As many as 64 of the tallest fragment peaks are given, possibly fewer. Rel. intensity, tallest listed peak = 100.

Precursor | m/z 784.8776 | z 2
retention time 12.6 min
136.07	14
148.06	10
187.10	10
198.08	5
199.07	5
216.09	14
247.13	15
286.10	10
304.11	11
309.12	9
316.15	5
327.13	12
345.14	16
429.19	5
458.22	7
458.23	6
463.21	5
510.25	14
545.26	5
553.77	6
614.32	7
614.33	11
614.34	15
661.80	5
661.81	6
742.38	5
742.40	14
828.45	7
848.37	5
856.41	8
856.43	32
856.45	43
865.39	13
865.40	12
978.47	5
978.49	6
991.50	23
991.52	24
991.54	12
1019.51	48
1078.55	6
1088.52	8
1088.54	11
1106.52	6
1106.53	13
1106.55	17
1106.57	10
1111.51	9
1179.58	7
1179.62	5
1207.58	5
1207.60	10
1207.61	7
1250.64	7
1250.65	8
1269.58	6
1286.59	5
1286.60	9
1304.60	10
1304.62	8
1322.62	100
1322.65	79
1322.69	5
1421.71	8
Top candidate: [+42.0106]-SSQIRQNYSTDVE (prob. 0.99)
PTMs: acetylation on the N-terminus | Chemical formula: C64H101N19O27 | Monoisotopic mass: 1567.7114 Da | Mass error: +18.6 ppm | Share of listed intensity explained: 49% | Bond coverage: 10 of 12 | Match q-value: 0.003 | Protein's organism: Homo sapiens | Measured neutral mass: 1567.741 Da | Residues whose order the peaks leave open: S1-Q3
Labelled peaks: y1 +E (148.06); y2 +V (247.13); y4 +TD (463.21); y9 (1111.51); b3 +[+42.0106]-SSQ (345.14); b4 +I (458.22); b5 +R (614.33); b6 +Q (742.38); b7 +N (856.43); b8 +Y (1019.51); b8++ (510.25); b9 +S (1106.52); b9++ (553.77); b10 +T (1207.58); b11 +D (1322.62); b11++ (661.80); b12 +V (1421.71); b2-H2O (199.07); b3-H2O (327.13); b9-H2O (1088.52); b9-NH3++ (545.26); b11-H2O (1304.60); a7 (828.45); a8 (991.50); a9 (1078.55); a10 (1179.58); STD-H2O internal (286.10); STD internal (304.11); TDV internal (316.15)

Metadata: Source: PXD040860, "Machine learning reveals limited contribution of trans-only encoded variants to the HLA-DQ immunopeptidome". Organism of origin: Homo sapiens. Sample conditions: run type: fraction series; strain: IHW09061; material: HLA-homozygous B lymphoblastoid cells; medium: RPMI with 15% fetal bovine serum and sodium pyruvate; extract: HLA-DQ-bound peptides (SPVL3 antibody affinity eluate); fraction: RP-HPLC fraction 18. Digestion enzyme: none used. The instrument used was TripleTOF 5600.